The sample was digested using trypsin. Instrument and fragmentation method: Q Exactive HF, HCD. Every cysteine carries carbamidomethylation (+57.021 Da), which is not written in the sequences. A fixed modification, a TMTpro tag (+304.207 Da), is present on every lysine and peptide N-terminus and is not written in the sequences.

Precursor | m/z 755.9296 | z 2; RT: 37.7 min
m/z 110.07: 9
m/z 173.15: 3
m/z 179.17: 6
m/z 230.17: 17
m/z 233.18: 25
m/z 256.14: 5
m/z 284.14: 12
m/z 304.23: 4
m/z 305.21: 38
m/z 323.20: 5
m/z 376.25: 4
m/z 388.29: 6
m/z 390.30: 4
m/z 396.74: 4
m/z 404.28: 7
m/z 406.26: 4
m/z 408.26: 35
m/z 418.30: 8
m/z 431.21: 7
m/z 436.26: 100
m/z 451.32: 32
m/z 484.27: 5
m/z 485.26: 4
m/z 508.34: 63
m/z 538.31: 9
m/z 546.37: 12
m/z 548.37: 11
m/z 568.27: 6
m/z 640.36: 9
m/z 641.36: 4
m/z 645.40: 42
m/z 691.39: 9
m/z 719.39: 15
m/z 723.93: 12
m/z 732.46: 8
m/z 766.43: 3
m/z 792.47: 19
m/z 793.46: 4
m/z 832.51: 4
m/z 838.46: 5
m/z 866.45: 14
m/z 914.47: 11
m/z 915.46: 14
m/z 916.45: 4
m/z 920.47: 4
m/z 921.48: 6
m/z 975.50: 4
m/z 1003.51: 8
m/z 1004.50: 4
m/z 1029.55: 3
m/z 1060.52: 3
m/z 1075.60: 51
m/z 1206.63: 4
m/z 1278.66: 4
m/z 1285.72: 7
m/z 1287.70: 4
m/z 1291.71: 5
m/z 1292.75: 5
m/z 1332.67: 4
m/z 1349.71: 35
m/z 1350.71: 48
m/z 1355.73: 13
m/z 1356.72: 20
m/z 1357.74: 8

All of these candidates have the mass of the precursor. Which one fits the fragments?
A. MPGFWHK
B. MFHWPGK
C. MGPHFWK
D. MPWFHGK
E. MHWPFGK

Choice D (MPWFHGK).

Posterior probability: 0.95
Peaks accounted for: 451.32 y_1+, 508.34 y_2+, 645.40 y_3+, 792.47 y_4+, 396.74 y_4++, 1075.60 y_6+, 538.31 y_6++, 436.26 b_1+, 719.39 b_3+, 866.45 b_4+, 1003.51 b_5+, 408.26 a_1+, 691.39 a_3+, 838.46 a_4+, 256.14 int. PW-CO, 284.14 int. PW, 431.21 int. PWF, 568.27 int. PWFH, 110.07 imm H, 305.21 cleaved tag